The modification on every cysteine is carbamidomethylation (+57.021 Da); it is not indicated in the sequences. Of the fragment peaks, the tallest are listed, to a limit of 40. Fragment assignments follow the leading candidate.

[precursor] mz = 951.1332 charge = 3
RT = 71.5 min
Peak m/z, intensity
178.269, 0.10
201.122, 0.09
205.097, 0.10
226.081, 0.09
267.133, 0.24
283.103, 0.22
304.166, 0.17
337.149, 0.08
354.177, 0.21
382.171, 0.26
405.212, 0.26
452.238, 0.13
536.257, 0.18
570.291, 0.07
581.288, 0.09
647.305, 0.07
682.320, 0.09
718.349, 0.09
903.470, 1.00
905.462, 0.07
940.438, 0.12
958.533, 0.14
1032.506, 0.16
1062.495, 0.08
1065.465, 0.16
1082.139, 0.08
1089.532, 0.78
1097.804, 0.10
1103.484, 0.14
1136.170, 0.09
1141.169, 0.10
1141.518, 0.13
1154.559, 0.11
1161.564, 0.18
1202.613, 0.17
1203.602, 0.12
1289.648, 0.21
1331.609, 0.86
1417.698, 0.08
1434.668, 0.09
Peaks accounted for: 903.47: y8, 452.24: y8++, 1032.51: y9, 1089.53: y10, 1202.61: y11, 1289.65: y12, 1417.70: y13, 536.26: b5, 1062.50: b11, 1161.56: b12, 581.29: b12++, 682.32: b14++, 1434.67: b15, 201.12: SI internal
Matches:
1) GHQVNPGESVGVMAAQSIGEPGTQLTMR - fairly confident, 90%
Mods: none; Formula: C118H195N37O41S2; Calculated mass: 2850.3753 Da; Precursor mass error: +0.9 ppm; Matched intensity: 44%; Bond coverage: 10 of 27

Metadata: The digest was prepared with trypsin. Mass spectrometer: LTQ Orbitrap. Fragmentation method: HCD.